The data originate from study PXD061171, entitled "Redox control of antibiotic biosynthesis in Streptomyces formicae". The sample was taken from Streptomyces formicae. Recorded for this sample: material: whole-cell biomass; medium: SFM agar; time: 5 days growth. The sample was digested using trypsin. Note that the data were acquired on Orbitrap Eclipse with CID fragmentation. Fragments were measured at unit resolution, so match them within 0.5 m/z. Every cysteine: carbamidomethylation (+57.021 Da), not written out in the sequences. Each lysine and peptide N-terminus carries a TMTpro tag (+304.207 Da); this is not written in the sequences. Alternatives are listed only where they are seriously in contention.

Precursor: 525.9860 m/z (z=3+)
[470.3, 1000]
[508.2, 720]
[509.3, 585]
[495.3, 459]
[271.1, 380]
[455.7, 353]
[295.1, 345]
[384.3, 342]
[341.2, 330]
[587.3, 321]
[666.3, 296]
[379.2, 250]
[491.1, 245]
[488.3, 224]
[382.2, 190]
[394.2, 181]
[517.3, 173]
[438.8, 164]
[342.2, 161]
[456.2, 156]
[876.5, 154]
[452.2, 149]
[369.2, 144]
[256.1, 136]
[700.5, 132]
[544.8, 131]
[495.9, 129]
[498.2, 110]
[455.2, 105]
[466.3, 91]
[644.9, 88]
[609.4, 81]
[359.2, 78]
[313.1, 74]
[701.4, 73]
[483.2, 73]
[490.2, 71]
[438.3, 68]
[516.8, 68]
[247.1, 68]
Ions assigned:
359.2	y3 +ALR
488.3	y4 +E
587.3	y5 +V
700.5	y6 +L
455.7	y8++ +PL
452.2	b1 +F
666.3	b3 +DV
382.2	b4++ +P
876.5	b5 +L
438.8	b5++
495.3	b6++ +L
544.8	b7++ +V
609.4	b8++ +E
644.9	b9++ +A
271.1	y2-NH3
341.2	y3-H2O
470.3	y4-H2O
Potential peptides:
  FDVPLLVEALR - 0.99
Mods: only the fixed ones
Molecular formula: C68[13C]7H123N15[15N]2O19
Calculated monoisotopic mass: 1574.9357 Da
Backbone bonds with an ion: 8 of 10
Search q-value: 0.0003
From protein: Xanthine and CO dehydrogenases maturation factor, XdhC/CoxF family (KY5_0464c, A0A291Q1L3)
Residues: 279-289
Organism: Streptomyces formicae
Measured neutral mass: 1574.936 Da
Residues the ladder does not order: D2-V3, L10-R11